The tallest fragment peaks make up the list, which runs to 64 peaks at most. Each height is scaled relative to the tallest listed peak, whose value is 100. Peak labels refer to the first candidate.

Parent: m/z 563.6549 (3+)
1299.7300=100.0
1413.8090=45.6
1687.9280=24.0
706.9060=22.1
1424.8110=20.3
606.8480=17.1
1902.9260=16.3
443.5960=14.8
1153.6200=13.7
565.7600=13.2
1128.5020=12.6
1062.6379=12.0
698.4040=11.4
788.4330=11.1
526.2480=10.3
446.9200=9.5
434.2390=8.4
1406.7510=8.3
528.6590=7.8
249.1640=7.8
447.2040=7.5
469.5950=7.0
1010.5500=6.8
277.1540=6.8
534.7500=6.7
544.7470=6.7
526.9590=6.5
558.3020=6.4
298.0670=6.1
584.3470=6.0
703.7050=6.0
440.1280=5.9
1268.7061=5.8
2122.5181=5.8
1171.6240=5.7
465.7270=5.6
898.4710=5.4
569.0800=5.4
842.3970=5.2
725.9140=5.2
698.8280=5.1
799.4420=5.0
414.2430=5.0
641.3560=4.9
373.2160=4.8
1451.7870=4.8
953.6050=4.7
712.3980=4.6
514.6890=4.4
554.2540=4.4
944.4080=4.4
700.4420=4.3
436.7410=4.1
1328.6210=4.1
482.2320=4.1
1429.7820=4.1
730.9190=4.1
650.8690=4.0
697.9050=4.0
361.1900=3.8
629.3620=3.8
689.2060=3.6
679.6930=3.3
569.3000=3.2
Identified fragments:
700.44 y6
953.61 y8
606.85 y11(2+)
1299.73 y12
706.91 y13(2+)
788.43 y14(2+)
277.15 b2
641.36 y12-18(2+)
697.91 y13-18(2+)
698.40 y13-17(2+)
1268.71 b12-18
249.16 a2
Matches:
1) IYISGMAPRPSLAK[+57.0215]K - 35%

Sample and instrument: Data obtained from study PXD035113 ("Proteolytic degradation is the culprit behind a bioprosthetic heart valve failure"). The origin of the sample is Homo sapiens. Peptides were generated by digestion with trypsin. Mass spectrometer: maXis.